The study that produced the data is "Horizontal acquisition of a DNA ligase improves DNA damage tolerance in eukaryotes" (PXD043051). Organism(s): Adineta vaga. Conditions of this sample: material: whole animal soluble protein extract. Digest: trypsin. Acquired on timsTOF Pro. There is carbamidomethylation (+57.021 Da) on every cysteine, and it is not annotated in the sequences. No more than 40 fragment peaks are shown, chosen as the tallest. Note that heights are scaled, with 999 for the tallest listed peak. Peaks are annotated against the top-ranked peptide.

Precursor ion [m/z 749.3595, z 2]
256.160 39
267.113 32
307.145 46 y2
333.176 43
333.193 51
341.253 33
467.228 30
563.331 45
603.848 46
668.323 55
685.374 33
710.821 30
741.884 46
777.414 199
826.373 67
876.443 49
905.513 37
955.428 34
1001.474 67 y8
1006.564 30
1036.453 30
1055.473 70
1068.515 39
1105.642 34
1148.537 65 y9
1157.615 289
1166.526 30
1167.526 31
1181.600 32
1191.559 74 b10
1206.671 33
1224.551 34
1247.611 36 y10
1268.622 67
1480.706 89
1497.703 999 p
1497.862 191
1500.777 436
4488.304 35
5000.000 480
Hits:
- YSVFSHDELICK: fairly confident
Modified residues: only the fixed ones
Precursor error: +5.0 ppm
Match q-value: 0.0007
Precursor neutral mass: 1496.704 Da